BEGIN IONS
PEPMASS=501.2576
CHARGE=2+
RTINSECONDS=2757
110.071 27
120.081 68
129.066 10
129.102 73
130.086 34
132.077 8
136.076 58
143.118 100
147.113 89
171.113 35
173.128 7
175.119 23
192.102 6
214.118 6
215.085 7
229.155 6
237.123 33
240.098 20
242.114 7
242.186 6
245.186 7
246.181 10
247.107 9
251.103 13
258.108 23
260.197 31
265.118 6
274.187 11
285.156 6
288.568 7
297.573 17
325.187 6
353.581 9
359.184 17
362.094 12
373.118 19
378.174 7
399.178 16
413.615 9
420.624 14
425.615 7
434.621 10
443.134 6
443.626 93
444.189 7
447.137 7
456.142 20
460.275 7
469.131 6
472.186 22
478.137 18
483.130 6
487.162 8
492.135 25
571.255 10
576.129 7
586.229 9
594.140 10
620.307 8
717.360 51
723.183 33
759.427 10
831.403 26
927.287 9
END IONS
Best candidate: AVNPC(+57.02)DVVK 99%
Mods: carbamidomethylation on C5
Theoretical neutral mass: 1000.5012 Da
Precursor error: -0.5 ppm
Share of listed intensity explained: 41%
Observed mass: 1000.501 Da
Fragment assignments: 129.102 = y1-H2O; 130.086 = y1-NH3; 143.118 = a2; 147.113 = y1; 171.113 = b2; 229.155 = y2-NH3; 246.181 = y2; 285.156 = b3; 359.184 = y6^2; 373.118 = int PC(+57.02)D; 460.275 = y4; 472.186 = int PC(+57.02)DV; 487.162 = int NPC(+57.02)D; 571.255 = int PC(+57.02)DVV; 620.307 = y5; 717.360 = y6; 831.403 = y7

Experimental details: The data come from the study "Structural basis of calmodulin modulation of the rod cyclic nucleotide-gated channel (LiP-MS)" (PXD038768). Species of origin: Bos taurus. Experimental condition: material: rod outer segment membranes. Proteolysis was carried out with trypsin. Run on Orbitrap Exploris 480, fragmented with HCD.